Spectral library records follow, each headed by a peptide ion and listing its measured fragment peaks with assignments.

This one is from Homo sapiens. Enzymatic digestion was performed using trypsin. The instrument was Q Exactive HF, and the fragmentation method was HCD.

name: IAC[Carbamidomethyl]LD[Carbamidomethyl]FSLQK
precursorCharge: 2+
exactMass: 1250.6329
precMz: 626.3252
msms:
- {x: 110.07, height: 34}
- {x: 120.08, height: 100, label: "immonium F"}
- {x: 129.10, height: 86, label: "y1-H2O"}
- {x: 133.04, height: 45, label: "immonium C(cam)"}
- {x: 136.08, height: 63}
- {x: 143.12, height: 62}
- {x: 147.11, height: 46, label: "y1"}
- {x: 157.13, height: 58, label: "a2"}
- {x: 159.08, height: 26}
- {x: 159.09, height: 22}
- {x: 167.09, height: 46}
- {x: 169.13, height: 18}
- {x: 173.13, height: 20, label: "int(SL-CO)"}
- {x: 175.12, height: 51}
- {x: 183.11, height: 20, label: "int(SL-H2O)"}
- {x: 183.15, height: 18}
- {x: 185.13, height: 45, label: "b2"}
- {x: 187.14, height: 20}
- {x: 199.18, height: 26}
- {x: 201.12, height: 25, label: "int(SL)"}
- {x: 212.11, height: 18}
- {x: 227.48, height: 33}
- {x: 240.14, height: 19}
- {x: 242.15, height: 17, label: "int(LQ)"}
- {x: 242.19, height: 31}
- {x: 246.13, height: 40, label: "int(C[Carbamidomethyl]L-CO)"}
- {x: 254.15, height: 21}
- {x: 258.15, height: 19, label: "y2-NH3"}
- {x: 262.15, height: 22}
- {x: 274.12, height: 19, label: "int(C[Carbamidomethyl]L)"}
- {x: 275.17, height: 19, label: "y2"}
- {x: 345.16, height: 32, label: "b3"}
- {x: 446.17, height: 26, label: "int(C[Carbamidomethyl]LD[Carbamidomethyl])"}
- {x: 475.29, height: 35, label: "y4"}
- {x: 622.36, height: 28, label: "y5"}
- {x: 794.40, height: 72, label: "y6"}
- {x: 868.51, height: 30}
- {x: 907.49, height: 48, label: "y7"}
- {x: 1067.52, height: 51, label: "y8"}
- {x: 1138.55, height: 43, label: "y9"}
Certainty: probable

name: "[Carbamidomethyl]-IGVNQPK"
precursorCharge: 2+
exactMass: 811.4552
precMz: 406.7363
msms:
- {x: 110.07, height: 6}
- {x: 113.07, height: 5}
- {x: 120.08, height: 4}
- {x: 129.10, height: 10, label: "y1-H2O"}
- {x: 136.08, height: 6}
- {x: 143.12, height: 100, label: "a1"}
- {x: 147.11, height: 6, label: "y1"}
- {x: 157.10, height: 3, label: "int(GV)"}
- {x: 161.08, height: 2}
- {x: 167.09, height: 3}
- {x: 175.12, height: 11}
- {x: 183.11, height: 8}
- {x: 185.17, height: 3}
- {x: 200.14, height: 4, label: "a2"}
- {x: 226.16, height: 6}
- {x: 227.48, height: 2}
- {x: 228.13, height: 9, label: "b2"}
- {x: 243.11, height: 12, label: "int(NQ)"}
- {x: 244.17, height: 29, label: "y2"}
- {x: 271.14, height: 5, label: "int(GVN)"}
- {x: 288.17, height: 8}
- {x: 300.21, height: 2}
- {x: 303.18, height: 3}
- {x: 316.80, height: 2}
- {x: 342.18, height: 3, label: "int(VNQ)"}
- {x: 354.22, height: 4, label: "y3-H2O"}
- {x: 355.20, height: 6, label: "y3-NH3"}
- {x: 359.19, height: 2}
- {x: 372.23, height: 2, label: "y3"}
- {x: 387.27, height: 3}
- {x: 399.20, height: 6, label: "int(GVNQ)"}
- {x: 422.21, height: 3}
- {x: 448.24, height: 5}
- {x: 469.24, height: 3, label: "y4-NH3"}
- {x: 486.27, height: 13, label: "y4"}
- {x: 529.78, height: 4}
- {x: 585.34, height: 12, label: "y5"}
- {x: 625.33, height: 5, label: "y6-NH3"}
- {x: 642.36, height: 66, label: "y6"}
- {x: 654.36, height: 25}
Certainty: probable